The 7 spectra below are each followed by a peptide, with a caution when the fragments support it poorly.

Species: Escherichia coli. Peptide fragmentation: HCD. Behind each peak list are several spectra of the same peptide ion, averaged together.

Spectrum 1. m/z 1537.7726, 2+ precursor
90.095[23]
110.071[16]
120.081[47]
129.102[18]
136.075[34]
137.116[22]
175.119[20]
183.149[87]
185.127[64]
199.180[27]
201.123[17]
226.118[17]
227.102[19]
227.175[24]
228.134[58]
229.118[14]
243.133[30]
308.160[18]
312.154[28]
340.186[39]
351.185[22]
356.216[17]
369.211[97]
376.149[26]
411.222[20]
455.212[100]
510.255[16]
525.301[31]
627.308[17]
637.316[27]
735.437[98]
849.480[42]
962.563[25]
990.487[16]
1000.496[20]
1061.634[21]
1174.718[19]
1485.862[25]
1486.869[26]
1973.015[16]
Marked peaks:
  136.075 imm. Y
  185.127 y1
  201.123 internal DI-CO
  228.134 b2
  229.118 internal DI
  243.133 internal IE
  308.160 b3-NH3
  312.154 internal PVD
  340.186 internal PIE
  369.211 y3
  376.149 internal PYD
  455.212 internal PIED
  525.301 y5
  735.437 y7
  849.480 y8
  962.563 y9
  1061.634 y10
  1174.718 y11
  1485.862 y14
  1486.869 y14+i
Proposed peptide: INPIEDMPYDENGTPVDIVLNPLGVPSR[+10.0083] (prob. 90%)
Monoisotopic mass: 3073.5306 Da | Share of listed intensity explained: 62%

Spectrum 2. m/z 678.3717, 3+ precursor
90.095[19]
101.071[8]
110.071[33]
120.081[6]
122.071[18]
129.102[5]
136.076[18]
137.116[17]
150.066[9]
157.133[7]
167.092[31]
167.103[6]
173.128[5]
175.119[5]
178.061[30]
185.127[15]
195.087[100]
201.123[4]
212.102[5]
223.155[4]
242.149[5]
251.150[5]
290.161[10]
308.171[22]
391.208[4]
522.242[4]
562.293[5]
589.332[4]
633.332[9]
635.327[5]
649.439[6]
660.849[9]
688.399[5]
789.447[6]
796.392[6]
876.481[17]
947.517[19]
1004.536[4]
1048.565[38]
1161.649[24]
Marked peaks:
  101.071 imm. Q
  110.071 imm. H
  136.076 imm. Y
  185.127 y1
  308.171 internal GHL
  589.332 y4
  688.399 y5
  789.447 y6
  876.481 y7
  947.517 y8
  1048.565 y9
  1161.649 y10
Proposed peptide: ENAAK[+8.0142]RGHLTASTVIQYR[+10.0083] (prob. 90%)
Monoisotopic mass: 2032.0933 Da | Share of listed intensity explained: 38%

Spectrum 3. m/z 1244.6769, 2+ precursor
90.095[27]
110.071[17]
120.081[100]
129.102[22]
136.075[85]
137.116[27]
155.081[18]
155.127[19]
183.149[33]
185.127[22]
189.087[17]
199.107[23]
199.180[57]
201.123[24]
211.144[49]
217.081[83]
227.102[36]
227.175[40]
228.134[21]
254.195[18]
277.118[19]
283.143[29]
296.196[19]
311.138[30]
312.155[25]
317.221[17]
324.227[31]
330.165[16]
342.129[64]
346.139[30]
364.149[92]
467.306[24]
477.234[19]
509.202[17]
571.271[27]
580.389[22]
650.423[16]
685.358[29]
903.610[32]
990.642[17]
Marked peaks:
  120.081 imm. F
  136.075 imm. Y
  137.116 y1-H2O
  155.127 y1
  199.180 a2
  227.175 b2
  254.195 y2
  296.196 b3-H2O
  312.155 internal ISE-H2O
  324.227 internal PLL
  330.165 internal ISE
  342.129 internal PED
  346.139 internal SEF-H2O
  364.149 internal SEF
  467.306 y4
  477.234 internal ISEF
  580.389 y5
  650.423 internal PLLLNV
  903.610 y8
  990.642 y9
Proposed peptide: LISEFYPEDSGLFSPLLLNVVK[+8.0142] (prob. 90%)
Monoisotopic mass: 2487.3392 Da | Share of listed intensity explained: 57%

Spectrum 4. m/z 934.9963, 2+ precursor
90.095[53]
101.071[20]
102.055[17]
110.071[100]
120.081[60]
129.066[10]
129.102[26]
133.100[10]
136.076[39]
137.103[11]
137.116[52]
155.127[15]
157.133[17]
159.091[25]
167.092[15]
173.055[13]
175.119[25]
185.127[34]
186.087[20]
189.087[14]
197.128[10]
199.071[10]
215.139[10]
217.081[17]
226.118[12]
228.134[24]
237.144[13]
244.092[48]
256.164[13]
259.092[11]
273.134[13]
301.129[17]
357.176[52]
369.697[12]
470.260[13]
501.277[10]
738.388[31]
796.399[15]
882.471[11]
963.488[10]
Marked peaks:
  102.055 imm. E
  110.071 imm. H
  185.127 y1
  228.134 b2
  256.164 y2
  357.176 b3
  470.260 b4
  963.488 y8
Proposed peptide: LNEIVSHLNHVVEEAR[+10.0083] (prob. 90%)
Monoisotopic mass: 1867.9780 Da | Share of listed intensity explained: 28%

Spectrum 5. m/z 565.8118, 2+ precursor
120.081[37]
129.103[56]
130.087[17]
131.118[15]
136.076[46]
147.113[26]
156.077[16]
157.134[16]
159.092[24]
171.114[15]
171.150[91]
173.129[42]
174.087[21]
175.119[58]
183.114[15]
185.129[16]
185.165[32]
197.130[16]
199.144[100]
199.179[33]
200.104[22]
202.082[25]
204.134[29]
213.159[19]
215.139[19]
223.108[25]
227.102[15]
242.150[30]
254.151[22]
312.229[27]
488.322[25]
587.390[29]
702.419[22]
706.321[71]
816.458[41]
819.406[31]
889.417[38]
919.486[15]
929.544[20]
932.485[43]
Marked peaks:
  174.087 a2
  175.119 y1
  202.082 b2
  488.322 y4
  587.390 y5
  702.419 y6
  816.458 y7
  929.544 y8
Proposed peptide: NSLNN[+0.9840]VLTVR (prob. 95%)
Monoisotopic mass: 1129.6091 Da | Share of listed intensity explained: 19%

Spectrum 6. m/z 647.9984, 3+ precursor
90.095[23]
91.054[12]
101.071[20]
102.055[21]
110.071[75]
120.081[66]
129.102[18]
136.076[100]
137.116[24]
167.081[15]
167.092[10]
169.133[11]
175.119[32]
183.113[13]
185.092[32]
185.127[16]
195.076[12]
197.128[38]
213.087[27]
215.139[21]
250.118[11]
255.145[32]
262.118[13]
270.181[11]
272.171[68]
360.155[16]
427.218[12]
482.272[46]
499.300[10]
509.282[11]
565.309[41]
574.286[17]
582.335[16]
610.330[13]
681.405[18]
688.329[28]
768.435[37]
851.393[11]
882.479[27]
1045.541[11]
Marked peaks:
  101.071 imm. Q
  102.055 imm. E
  110.071 imm. H
  136.076 imm. Y
  185.127 y1
Proposed peptide: LYHPSLPENQGHEIAAR[+10.0083] (prob. 60%)

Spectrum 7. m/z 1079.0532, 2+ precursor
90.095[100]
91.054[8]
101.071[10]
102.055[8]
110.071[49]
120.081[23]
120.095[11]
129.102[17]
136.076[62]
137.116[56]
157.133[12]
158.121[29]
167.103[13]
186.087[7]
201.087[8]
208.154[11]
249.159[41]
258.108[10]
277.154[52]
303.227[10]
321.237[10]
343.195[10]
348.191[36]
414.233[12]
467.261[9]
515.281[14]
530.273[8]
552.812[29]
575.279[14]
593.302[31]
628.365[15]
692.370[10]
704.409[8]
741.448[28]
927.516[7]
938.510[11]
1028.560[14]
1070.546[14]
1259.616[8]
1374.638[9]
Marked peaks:
  102.055 imm. E
  110.071 imm. H
  120.081 imm. F
  136.076 imm. Y
  186.087 internal AN
  249.159 a2
  277.154 b2
  348.191 b3
  552.812 y9^2
  593.302 y5
  692.370 y6
  938.510 y8
  1070.546 precursor-NH3^2
Proposed peptide: YLAIANYEDR[+10.0083]FVVPSSHR[+10.0083] (prob. 90%)
Monoisotopic mass: 2156.0918 Da | Share of listed intensity explained: 45%